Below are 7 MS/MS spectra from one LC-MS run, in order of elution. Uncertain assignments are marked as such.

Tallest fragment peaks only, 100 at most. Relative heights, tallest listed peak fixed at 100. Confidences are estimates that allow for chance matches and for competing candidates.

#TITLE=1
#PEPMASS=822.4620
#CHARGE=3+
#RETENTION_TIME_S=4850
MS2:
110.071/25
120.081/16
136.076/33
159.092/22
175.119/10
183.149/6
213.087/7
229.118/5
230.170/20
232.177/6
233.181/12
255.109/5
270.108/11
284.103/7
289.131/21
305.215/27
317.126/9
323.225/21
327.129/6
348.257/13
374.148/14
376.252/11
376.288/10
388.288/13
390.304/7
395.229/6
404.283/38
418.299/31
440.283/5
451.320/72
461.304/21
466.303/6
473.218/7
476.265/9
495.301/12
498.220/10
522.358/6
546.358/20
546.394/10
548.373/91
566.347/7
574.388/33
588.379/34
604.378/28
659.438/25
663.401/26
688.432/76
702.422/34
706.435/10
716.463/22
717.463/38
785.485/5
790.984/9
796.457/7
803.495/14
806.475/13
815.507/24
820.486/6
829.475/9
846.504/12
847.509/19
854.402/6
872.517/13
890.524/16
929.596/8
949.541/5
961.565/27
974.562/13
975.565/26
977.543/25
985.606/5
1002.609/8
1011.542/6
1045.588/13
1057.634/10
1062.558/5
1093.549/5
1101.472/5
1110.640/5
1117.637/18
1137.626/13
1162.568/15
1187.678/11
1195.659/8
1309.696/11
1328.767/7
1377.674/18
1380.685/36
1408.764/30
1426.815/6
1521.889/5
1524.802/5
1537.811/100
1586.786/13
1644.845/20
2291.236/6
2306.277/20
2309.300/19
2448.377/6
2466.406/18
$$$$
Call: [TMTpro]-LWIEQYGN[Deamidated]VEIINHK[TMTpro] [fairly high, 95%]
Chemical formula: C102[13C]14H179N23[15N]4O31
Calculated mass: 2464.3611 Da
Precursor mass error: +1.2 ppm
Backbone bonds with an ion: 11 of 14
Protein match: Oxysterol-binding protein-related protein 1 (Osbpl1a, Q8K4M9)
Peak labels:
| m/z | ion |
|---|---|
| 451.320 | y(1) |
| 717.463 | b(3) |
| 588.379 | y(2) |
| 702.422 | y(3) |
| 136.076 | Imm-Y |
| 418.299 | b(1) |
| 604.378 | b(2) |
| 305.215 | intact tag |
| 110.071 | Imm-H |
| 815.507 | y(4) |
| 159.092 | Imm-W |
| 974.562 | b(5) |
| 1137.626 | b(6) |
| 846.504 | b(4) |
| 1057.634 | y(6) |
| 390.304 | a(1) |

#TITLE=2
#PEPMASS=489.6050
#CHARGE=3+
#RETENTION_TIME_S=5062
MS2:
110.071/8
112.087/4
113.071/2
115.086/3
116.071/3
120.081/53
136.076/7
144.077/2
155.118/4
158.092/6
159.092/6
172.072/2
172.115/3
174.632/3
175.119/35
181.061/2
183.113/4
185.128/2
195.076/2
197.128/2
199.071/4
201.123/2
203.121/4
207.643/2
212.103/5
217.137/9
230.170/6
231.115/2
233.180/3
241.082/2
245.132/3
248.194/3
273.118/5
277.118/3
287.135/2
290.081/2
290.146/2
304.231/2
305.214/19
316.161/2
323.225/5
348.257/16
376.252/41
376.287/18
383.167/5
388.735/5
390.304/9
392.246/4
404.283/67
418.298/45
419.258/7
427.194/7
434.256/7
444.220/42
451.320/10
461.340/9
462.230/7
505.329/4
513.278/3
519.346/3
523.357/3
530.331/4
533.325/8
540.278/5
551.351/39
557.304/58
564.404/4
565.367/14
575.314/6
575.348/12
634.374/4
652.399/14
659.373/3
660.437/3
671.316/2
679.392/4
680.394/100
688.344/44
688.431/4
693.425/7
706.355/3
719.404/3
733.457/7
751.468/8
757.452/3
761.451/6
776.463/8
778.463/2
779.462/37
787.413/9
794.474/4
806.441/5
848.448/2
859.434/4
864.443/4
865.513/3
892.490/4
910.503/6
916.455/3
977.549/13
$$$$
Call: [TMTpro]-VFEVMLAT[Dehydrated]DR [fairly high, 85%]; anything else [very low, 15%]
Chemical formula: C60[13C]7H108N14[15N]2O18S
Calculated mass: 1465.7924 Da
Precursor mass error: +0.5 ppm
Backbone bonds with an ion: 8 of 9
Protein match: Protein-L-isoaspartate(D-aspartate) O-methyltransferase (Pcmt1, P22062)
Peak labels:
| m/z | ion |
|---|---|
| 680.394 | b(3) |
| 404.283 | b(1) |
| 557.304 | y(5) |
| 120.081 | Imm-F |
| 688.344 | y(6) |
| 444.220 | y(4) |
| 551.351 | b(2) |
| 779.462 | b(4) |
| 175.119 | y(1) |
| 305.214 | intact tag |
| 376.287 | a(1) |
| 652.399 | a(3) |
| 787.413 | y(7) |
| 217.137 | int. ML-CO |
| 751.468 | a(4) |
| 427.194 | y(4)-NH3 |
| 761.451 | b(4)-H2O |
| 158.092 | y(1)-NH3 |
| 910.503 | b(5) |
| 273.118 | y(2)-NH3 |
| 540.278 | y(5)-NH3 |
| 203.121 | int. VM-CO |
| 112.087 | Imm-R-NH3 |
| 892.490 | b(5)-H2O |
| 199.071 | int. T[Dehydrated]D |
| 523.357 | a(2) |
| 277.118 | int. FE |
| 916.455 | y(8) |
| 245.132 | int. ML |
| 671.316 | y(6)-NH3 |
| 290.146 | y(2) |
| 181.061 | int. T[Dehydrated]D-H2O |
| 231.115 | int. VM |
| 185.128 | int. LA |

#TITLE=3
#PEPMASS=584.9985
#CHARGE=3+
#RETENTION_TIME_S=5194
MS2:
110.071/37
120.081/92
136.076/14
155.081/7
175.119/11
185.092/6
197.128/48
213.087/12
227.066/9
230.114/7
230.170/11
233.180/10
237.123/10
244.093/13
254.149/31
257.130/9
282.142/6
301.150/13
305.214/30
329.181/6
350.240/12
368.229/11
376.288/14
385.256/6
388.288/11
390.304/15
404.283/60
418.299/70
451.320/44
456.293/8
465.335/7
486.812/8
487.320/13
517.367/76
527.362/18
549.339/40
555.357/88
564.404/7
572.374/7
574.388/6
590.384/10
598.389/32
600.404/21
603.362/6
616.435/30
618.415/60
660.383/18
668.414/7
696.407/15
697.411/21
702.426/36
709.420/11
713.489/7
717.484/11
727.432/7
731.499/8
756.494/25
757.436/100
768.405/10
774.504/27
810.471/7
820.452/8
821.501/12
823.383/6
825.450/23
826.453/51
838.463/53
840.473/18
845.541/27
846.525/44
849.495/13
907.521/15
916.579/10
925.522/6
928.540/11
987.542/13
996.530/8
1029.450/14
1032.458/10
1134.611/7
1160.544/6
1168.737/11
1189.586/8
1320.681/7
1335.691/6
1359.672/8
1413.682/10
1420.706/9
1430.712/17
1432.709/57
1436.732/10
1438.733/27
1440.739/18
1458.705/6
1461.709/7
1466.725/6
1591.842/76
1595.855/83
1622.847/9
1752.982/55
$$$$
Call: [TMTpro]-IMFEVQDLK[TMTpro] with a sodium ion in place of a proton (+21.982 Da) (unlocalised) [low, 60%]; anything else [low, 40%]
Peak labels:
| m/z | ion |
|---|---|
| 120.081 | Imm-F |
| 418.299 | b(1) |
| 1752.982 | prec |
| 451.320 | y(1) |
| 549.339 | b(2) |
| 305.214 | intact tag |
| 825.450 | b(4) |
| 696.407 | b(3) |
| 390.304 | a(1) |
| 928.540 | y(5) |
| 1189.586 | b(7) |
| 668.414 | a(3) |
| 564.404 | y(2) |
| 1335.691 | y(8) |

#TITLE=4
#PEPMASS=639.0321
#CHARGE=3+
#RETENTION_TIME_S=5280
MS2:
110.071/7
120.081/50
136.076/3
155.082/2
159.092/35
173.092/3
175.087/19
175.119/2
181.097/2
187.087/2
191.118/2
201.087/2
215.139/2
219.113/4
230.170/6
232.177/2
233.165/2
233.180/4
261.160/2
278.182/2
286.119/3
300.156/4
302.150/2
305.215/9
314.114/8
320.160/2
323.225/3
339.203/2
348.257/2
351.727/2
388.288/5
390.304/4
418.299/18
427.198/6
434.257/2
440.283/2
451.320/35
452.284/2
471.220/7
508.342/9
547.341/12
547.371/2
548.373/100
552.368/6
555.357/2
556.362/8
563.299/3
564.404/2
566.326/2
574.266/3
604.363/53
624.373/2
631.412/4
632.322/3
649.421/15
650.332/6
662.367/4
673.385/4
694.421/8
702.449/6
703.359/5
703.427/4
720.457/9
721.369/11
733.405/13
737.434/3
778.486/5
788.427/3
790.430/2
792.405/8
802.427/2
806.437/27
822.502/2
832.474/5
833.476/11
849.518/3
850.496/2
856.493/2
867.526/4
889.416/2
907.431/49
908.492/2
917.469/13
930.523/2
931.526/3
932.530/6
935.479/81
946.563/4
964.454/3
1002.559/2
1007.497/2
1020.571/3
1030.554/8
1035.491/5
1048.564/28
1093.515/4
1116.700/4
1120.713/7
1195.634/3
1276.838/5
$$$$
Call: [TMTpro]-LEGW[Oxidation]ELFATPK[TMTpro] [medium, 75%]; anything else [very low, 25%]
Peak labels:
| m/z | ion |
|---|---|
| 548.373 | y(2) |
| 935.479 | b(5) |
| 604.363 | b(3) |
| 120.081 | Imm-F |
| 159.092 | Imm-W |
| 451.320 | y(1) |
| 1048.564 | b(6) |
| 806.437 | b(4) |
| 418.299 | b(1) |
| 649.421 | y(3) |
| 917.469 | b(5)-H2O |
| 547.341 | b(2) |
| 720.457 | y(4) |
| 305.215 | intact tag |
| 1030.554 | b(6)-H2O |
| 702.449 | y(4)-H2O |
| 703.427 | y(4)-NH3 |
| 867.526 | y(5) |
| 631.412 | y(3)-H2O |
| 219.113 | int. FA |
| 390.304 | a(1) |
| 173.092 | int. AT |
| 1020.571 | a(6) |
| 788.427 | b(4)-H2O |
| 1195.634 | b(7) |
| 849.518 | y(5)-H2O |
| 191.118 | int. FA-CO |
| 233.165 | int. LF-CO |
| 155.082 | int. AT-H2O |
| 302.150 | int. FAT-H2O |
| 261.160 | int. LF |
| 320.160 | int. FAT |
| 351.727 | y(4)-H2O^2+ |
| 850.496 | y(5)-NH3 |

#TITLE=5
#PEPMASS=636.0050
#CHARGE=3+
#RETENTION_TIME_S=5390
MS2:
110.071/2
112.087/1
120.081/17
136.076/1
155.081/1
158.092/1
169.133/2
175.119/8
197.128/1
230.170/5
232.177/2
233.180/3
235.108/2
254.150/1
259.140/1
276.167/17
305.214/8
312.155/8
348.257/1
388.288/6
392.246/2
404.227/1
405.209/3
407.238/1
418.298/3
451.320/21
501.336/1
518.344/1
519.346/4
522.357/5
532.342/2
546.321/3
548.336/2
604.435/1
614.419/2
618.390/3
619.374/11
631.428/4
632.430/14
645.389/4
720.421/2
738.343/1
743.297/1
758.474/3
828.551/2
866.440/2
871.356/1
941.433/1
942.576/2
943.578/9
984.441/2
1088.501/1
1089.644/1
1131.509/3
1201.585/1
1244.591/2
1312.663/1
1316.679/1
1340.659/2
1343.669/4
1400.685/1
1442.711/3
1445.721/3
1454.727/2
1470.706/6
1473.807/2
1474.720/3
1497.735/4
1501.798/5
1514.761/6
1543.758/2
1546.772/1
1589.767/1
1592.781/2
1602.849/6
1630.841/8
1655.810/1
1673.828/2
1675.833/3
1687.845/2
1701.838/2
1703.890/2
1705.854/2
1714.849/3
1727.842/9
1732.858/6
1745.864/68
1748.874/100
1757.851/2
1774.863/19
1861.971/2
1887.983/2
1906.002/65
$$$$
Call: [TMTpro]-SPGVLFLQFGEETR and a sodium ion in place of a proton (+21.982 Da), position not fixed by the fragments [fairly high, 90%]
Peak labels:
| m/z | ion |
|---|---|
| 1906.002 | prec |
| 120.081 | Imm-F |
| 276.167 | y(2) |
| 305.214 | intact tag |
| 175.119 | y(1) |
| 1630.841 | b(12) |
| 1514.761 | y(13) |
| 1602.849 | a(12) |
| 1501.798 | b(11) |
| 645.389 | b(4) |
| 1497.735 | y(13)-NH3 |
| 1343.669 | y(11)-NH3 |
| 546.321 | b(3) |
| 1714.849 | b(13)-NH3 |
| 1131.509 | y(9)-NH3 |
| 758.474 | b(5) |
| 405.209 | y(3) |
| 392.246 | b(1) |
| 984.441 | y(8)-NH3 |
| 1244.591 | y(10)-NH3 |
| 1473.807 | a(11) |
| 871.356 | y(7)-NH3 |
| 158.092 | y(1)-NH3 |
| 112.087 | Imm-R-NH3 |
| 743.297 | y(6)-NH3 |
| 1400.685 | y(12)-NH3 |
| 259.140 | y(2)-NH3 |

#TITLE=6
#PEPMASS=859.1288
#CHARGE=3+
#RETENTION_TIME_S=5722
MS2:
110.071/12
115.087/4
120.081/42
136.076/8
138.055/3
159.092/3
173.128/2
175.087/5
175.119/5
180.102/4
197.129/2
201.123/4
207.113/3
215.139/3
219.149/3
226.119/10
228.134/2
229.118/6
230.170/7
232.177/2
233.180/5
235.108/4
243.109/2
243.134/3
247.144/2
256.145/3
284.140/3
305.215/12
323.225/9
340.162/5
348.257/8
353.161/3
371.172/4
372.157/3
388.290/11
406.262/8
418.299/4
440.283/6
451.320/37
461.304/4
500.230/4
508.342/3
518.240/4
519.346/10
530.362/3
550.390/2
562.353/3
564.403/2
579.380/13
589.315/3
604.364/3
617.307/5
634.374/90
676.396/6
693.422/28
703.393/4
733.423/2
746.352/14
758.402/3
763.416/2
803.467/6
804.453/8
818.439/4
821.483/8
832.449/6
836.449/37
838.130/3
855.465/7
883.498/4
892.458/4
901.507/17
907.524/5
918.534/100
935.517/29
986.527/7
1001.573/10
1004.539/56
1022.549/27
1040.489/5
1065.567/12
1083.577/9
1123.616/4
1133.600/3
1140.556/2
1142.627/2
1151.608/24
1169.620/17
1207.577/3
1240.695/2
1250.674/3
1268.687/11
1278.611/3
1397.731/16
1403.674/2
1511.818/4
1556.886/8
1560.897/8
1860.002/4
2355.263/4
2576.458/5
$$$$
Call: [TMTpro]-TIDW[Oxidation]VSFVEIM[Oxidation]PQNQK[TMTpro] [fairly high, 90%]
Chemical formula: C104[13C]14H185N23[15N]4O34S
Calculated mass: 2574.3649 Da
Precursor mass error: -0.1 ppm
Backbone bonds with an ion: 15 of 15
Peak labels:
| m/z | ion |
|---|---|
| 918.534 | y(5) |
| 634.374 | b(3) |
| 1004.539 | b(6)-H2O |
| 120.081 | Imm-F |
| 836.449 | b(4) |
| 451.320 | y(1) |
| 935.517 | b(5) |
| 693.422 | y(3) |
| 1022.549 | b(6) |
| 1151.608 | b(7)-H2O |
| 901.507 | y(5)-NH3 |
| 1169.620 | b(7) |
| 1397.731 | b(9) |
| 579.380 | y(2) |
| 1065.567 | y(6) |
| 305.215 | intact tag |
| 1268.687 | b(8) |
| 1001.573 | y(6)-CH4SO |
| 519.346 | b(2) |
| 226.119 | int. PQ |
| 821.483 | y(4) |
| 804.453 | y(4)-NH3 |
| 406.262 | b(1) |
| 803.467 | y(4)-H2O |
| 676.396 | y(3)-NH3 |
| 229.118 | int. ID |
| 907.524 | a(5) |
| 340.162 | int. PQN |
| 201.123 | int. ID-CO |
| 818.439 | b(4)-H2O |
| 235.108 | int. SF |
| 562.353 | y(2)-NH3 |
| 219.149 | int. FV-CO |
| 1250.674 | b(8)-H2O |
| 215.139 | int. EI-CO |
| 159.092 | Imm-W |
| 207.113 | int. SF-CO |
| 243.134 | int. EI |
| 1240.695 | a(8) |
| 247.144 | int. FV |
| 243.109 | int. QN |

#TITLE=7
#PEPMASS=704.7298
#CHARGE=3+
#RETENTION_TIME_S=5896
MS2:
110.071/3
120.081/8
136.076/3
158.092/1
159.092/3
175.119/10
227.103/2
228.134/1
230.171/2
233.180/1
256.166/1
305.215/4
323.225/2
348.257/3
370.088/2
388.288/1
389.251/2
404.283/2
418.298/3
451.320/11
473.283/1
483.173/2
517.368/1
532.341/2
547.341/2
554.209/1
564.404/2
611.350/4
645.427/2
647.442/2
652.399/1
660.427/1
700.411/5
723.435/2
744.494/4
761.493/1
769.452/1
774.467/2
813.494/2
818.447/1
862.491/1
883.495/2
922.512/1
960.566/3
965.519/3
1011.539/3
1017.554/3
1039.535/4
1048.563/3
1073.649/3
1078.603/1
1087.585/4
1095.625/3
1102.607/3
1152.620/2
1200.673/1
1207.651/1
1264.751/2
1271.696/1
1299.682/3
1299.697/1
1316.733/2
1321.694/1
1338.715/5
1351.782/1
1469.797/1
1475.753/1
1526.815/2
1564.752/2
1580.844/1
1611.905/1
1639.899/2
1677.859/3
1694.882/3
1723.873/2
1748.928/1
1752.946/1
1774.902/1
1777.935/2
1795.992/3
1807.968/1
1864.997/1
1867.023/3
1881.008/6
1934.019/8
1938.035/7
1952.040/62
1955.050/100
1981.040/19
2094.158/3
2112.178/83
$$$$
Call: [TMTpro]-LNLENEIFIGGLVGAAR + a sodium ion in place of a proton (+21.982 Da) (site open) [fairly high, 90%]
Protein match: Contactin-associated protein 1 (Cntnap1, P97846)
Peak labels:
| m/z | ion |
|---|---|
| 2112.178 | prec |
| 175.119 | y(1) |
| 120.081 | Imm-F |
| 700.411 | y(8) |
| 1338.715 | y(13) |
| 1039.535 | b(6) |
| 305.215 | intact tag |
| 1073.649 | y(11) |
| 1694.882 | y(16) |
| 1867.023 | b(15) |
| 1011.539 | a(6) |
| 1677.859 | y(16)-NH3 |
| 418.298 | b(1) |
| 1299.682 | b(8) |
| 1795.992 | b(14) |
| 960.566 | y(10) |
| 1152.620 | b(7) |
| 774.467 | b(4) |
| 813.494 | y(9) |
| 532.341 | b(2) |
| 1639.899 | b(12) |
| 1526.815 | b(11) |
| 645.427 | b(3) |
| 1271.696 | a(8) |
| 158.092 | y(1)-NH3 |
| 1580.844 | y(15) |
| 1469.797 | b(10) |
| 1207.651 | y(12)-NH3 |
| 1321.694 | y(13)-NH3 |
| 1611.905 | a(12) |
| 473.283 | y(5) |

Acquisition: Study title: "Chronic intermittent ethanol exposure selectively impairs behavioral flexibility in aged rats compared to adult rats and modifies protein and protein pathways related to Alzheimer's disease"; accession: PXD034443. The biological source of the sample is Rattus norvegicus. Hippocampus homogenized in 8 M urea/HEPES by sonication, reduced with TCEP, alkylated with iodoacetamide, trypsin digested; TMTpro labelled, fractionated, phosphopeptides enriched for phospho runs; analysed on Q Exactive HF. Experimental condition: material: hippocampus; time: aged (70 weeks old at start); tmt mix: ethanol gavage and water gavage rats; fraction: 10. Enzymatic digestion was performed using trypsin. Measured on Q Exactive HF.